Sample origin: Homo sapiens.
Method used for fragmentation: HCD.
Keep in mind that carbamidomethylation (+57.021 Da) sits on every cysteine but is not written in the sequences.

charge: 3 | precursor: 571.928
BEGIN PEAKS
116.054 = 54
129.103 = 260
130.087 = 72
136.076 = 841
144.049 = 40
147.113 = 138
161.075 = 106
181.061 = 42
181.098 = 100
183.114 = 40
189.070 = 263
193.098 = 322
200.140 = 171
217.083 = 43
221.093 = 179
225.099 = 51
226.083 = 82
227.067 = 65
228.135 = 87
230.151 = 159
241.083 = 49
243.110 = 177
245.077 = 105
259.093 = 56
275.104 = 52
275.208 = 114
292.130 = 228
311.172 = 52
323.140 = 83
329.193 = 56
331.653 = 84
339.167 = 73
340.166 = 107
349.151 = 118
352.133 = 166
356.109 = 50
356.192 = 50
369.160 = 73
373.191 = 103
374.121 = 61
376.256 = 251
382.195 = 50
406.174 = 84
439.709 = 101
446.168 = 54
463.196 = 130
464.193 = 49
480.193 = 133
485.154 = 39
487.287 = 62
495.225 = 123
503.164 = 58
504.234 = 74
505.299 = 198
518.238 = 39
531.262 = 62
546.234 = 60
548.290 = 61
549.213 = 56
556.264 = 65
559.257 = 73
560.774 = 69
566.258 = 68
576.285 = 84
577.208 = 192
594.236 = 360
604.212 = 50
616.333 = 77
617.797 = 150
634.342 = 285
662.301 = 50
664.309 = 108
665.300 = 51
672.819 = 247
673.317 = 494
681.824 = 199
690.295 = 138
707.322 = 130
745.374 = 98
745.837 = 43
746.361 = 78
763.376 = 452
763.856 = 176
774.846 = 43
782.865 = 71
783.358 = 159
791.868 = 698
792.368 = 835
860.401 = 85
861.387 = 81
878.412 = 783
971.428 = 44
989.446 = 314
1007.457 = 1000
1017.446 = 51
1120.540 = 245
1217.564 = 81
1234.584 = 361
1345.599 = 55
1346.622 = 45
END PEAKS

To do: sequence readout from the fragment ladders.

Neutral mass 1712.762 Da (precursor m/z 571.928, 3+).

y series read C-terminus first; origin at water plus a proton (19.018):
y1 147.113: +128.095 = K
y2 275.208: +128.095 = K
y3 376.256: +101.048 = T
y4 505.299: +129.043 = E
y5 634.342: +129.043 = E
y7 878.412: +244.070 = tentatively D + E, or M(+15.99) + P, order unknown
y8 1007.457: +129.045 = E
y9 1120.540: +113.083 = L/I
y10 1234.584: +114.044 = N
From the final y ion to the full peptide (MH+): 479.19 = a stretch of undetermined residues

b-ion ladder, read starting at the N-terminus, from a single proton (1.007):
b2 189.070: +188.063 = tentatively G + M, or S + T, order unknown
b3 352.133: +163.063 = Y
b4 480.193: +128.060 = Q
b5 594.236: +114.043 = N
b6 707.322: +113.086 = L/I

Combined: [gap 188.063]YQNLE[gap 244.070]EETKK. These steps give only the mass of each gap. Mass does not tell L from I, so L stands for either.

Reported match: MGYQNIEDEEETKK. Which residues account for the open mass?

MG weighs 188.062, for the gap of 188.063.
DE weighs 244.070, for the gap of 244.070.
Calculated mass 1712.756 Da; observed 1712.762 Da.

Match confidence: very strong
Peak assignments:
- 129.103: y1-H2O
- 130.087: y1-NH3
- 136.076: immonium Y
- 147.113: y1
- 161.075: a2
- 189.070: b2
- 193.098: int(GY-CO)
- 200.140: int(NI-CO)
- 217.083: int(ED-CO)
- 221.093: int(GY)
- 227.067: int(ED-H2O)
- 228.135: int(NI)
- 230.151: int(TK)
- 241.083: int(EE-H2O)
- 243.110: int(QN)
- 245.077: int(ED)
- 259.093: int(EE)
- 275.208: y2
- 292.130: int(YQ)
- 349.151: int(GYQ)
- 352.133: b3
- 356.109: int(EDE-H2O)
- 356.192: int(QNI)
- 373.191: y6-H2O²⁺
- 374.121: int(EDE)
- 376.256: y3
- 382.195: y6²⁺
- 406.174: int(YQN)
- 439.709: y7²⁺
- 463.196: int(GYQN)
- 480.193: b4
- 487.287: y4-H2O
- 495.225: y8-H2O²⁺
- 503.164: int(EDEE)
- 504.234: y8²⁺
- 505.299: y4
- 560.774: y9²⁺
- 577.208: b5-NH3
- 594.236: b5
- 616.333: y5-H2O
- 617.797: y10²⁺
- 634.342: y5
- 672.819: y11-H2O²⁺
- 673.317: y11-NH3²⁺
- 681.824: y11²⁺
- 690.295: b6-NH3
- 707.322: b6
- 745.374: y6-H2O
- 746.361: y6-NH3
- 782.865: y13-H2O²⁺
- 783.358: y13-NH3²⁺
- 791.868: y13²⁺
- 792.368: y13²⁺+i
- 860.401: y7-H2O
- 861.387: y7-NH3
- 878.412: y7
- 989.446: y8-H2O
- 1007.457: y8
- 1120.540: y9
- 1217.564: y10-NH3
- 1234.584: y10